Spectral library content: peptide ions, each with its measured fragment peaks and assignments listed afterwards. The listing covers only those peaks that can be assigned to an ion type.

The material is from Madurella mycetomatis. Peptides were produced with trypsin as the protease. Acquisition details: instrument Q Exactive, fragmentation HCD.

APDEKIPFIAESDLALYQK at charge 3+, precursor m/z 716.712
141.1017 48 a2
147.1125 66 y1
257.1613 36 y2-H2O
258.1448 58 y2-NH3
275.1714 38 y2
342.1297 100 int PDE
358.2132 39 int IPF
438.2346 80 y3
541.2594 49 b5
551.3168 57 y4
583.3062 31 int PDEKI
622.3542 54 y5
654.3501 76 b6
850.4625 43 y7
898.4659 61 b8
937.4955 40 y8
Reliability: very high, 99%

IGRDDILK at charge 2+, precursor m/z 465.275
147.1128 16 y1
260.1968 4 y2
279.1375 4 b5++
327.2124 3 b3
373.2829 1 y3
442.2410 4 b4
444.1823 8 int GRDD
529.2726 2 a5
539.2582 2 b5-H2O
540.2437 4 b5-NH3
557.2678 100 b5
642.3578 5 a6
653.3297 1 b6-NH3
670.3518 32 b6
755.4413 13 a7
783.4349 6 b7
799.4315 2 y7-NH3
816.4526 2 y7
Reliability: very high, 99%

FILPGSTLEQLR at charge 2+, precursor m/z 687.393
145.0600 5 int GS
155.0815 10 int PG
158.0928 8 y1-NH3
175.1187 26 y1
187.1442 6 int TL-CO
197.1273 7 int TL-H2O
199.1810 7 int IL-CO
215.1390 14 int TL
227.1749 12 int IL
233.1647 85 a2
261.1591 29 b2
416.2609 10 y3
491.7653 6 y9-H2O++
500.7762 11 y9++
545.3037 12 y4
658.3889 11 y5
846.4680 15 y7
903.4902 47 y8
983.5190 7 y9-NH3
1000.5424 100 y9
1113.6313 17 y10
Reliability: very high, 99%